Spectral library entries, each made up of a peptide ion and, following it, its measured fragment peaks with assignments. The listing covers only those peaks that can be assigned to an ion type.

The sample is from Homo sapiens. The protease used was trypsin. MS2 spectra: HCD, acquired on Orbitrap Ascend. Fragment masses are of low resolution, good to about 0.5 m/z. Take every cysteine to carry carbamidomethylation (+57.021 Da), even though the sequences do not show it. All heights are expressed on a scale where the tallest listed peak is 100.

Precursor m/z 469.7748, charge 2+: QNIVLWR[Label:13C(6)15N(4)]
[159.02, 11] immonium W
[185.15, 50] y1+
[215.13, 15] a2+
[225.13, 28] b2-H2O+
[243.02, 18] b2+
[338.25, 14] b3-H2O+
[339.17, 25] b3-NH3+
[371.15, 41] y2+
[460.75, 80] prec-H2O++
[484.32, 94] y3+
[568.35, 12] b5+
[583.40, 100] y4+
[696.55, 74] y5+
[810.55, 24] y6+
Certainty: very strong, 99%

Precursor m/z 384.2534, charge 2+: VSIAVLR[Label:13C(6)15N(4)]
[159.12, 30] a2+
[167.18, 6] y1-H2O+
[169.07, 6] b2-H2O+
[185.05, 39] y1+
[187.09, 27] b2+
[272.11, 12] a3+
[280.14, 17] y2-H2O+
[282.15, 5] b3-H2O+
[298.23, 8] y2+
[300.24, 4] b3+
[343.28, 4] a4+
[379.24, 5] y3-H2O+
[397.23, 33] y3+
[468.33, 82] y4+
[469.32, 4] y4+ iso1
[563.38, 4] y5-H2O+
[581.44, 60] y5+
[650.47, 8] y6-H2O+
[668.49, 100] y6+
Certainty: very strong, 99%

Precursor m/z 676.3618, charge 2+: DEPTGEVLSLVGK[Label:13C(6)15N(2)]
[137.09, 6] y1-H2O+
[194.17, 3] y2-H2O+
[212.11, 18] y2+
[217.04, 18] a2+
[245.02, 9] b2+
[311.23, 10] y3+
[342.09, 3] b3+
[424.31, 4] y4+
[511.38, 15] y5+
[512.43, 4] y5+ iso1
[554.34, 100] y11++
[624.44, 20] y6+
[723.53, 20] y7+
[852.61, 8] y8+
[909.62, 52] y9+
[910.64, 3] y9+ iso1
[992.64, 4] y10-H2O+
[1010.63, 40] y10+
[1089.63, 3] y11-H2O+
[1107.68, 34] y11+
Certainty: very strong, 99%